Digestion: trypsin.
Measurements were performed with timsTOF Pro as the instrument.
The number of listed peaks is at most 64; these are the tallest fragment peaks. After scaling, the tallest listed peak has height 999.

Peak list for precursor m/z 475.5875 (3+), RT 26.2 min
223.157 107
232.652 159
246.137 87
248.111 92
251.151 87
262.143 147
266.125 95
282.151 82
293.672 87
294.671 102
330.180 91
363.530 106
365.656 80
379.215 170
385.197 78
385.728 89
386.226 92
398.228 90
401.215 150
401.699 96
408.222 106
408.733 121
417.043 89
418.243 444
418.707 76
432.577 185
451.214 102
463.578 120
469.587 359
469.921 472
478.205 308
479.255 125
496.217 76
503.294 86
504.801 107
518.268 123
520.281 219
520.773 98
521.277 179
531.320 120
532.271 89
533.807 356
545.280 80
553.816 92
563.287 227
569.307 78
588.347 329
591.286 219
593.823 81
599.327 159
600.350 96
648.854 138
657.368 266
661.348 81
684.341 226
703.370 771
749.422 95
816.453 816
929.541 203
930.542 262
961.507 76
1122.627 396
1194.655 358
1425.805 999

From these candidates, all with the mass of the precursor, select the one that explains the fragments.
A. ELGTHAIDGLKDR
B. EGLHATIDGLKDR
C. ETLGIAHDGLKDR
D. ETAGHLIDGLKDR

Answer: D (ETAGHLIDGLKDR). b and y ions that find a matching peak: 7 for A, 7 for B, 6 for C and 11 for D.

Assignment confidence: 99%
Annotated peaks: 223.16 [int HL-CO] | 251.15 [int HL] | 266.13 [int AGH] | 294.67 [y5²⁺] | 401.22 [y3-NH3] | 408.73 [y7²⁺] | 418.24 [y3] | 469.59 [precursor-H2O³⁺] | 469.92 [precursor-NH3³⁺] | 478.21 [b5-H2O] | 496.22 [b5] | 531.32 [y4] | 533.81 [y9²⁺] | 588.35 [y5] | 591.29 [b6-H2O] | 703.37 [y6] | 816.45 [y7] | 929.54 [y8] | 1194.66 [y11]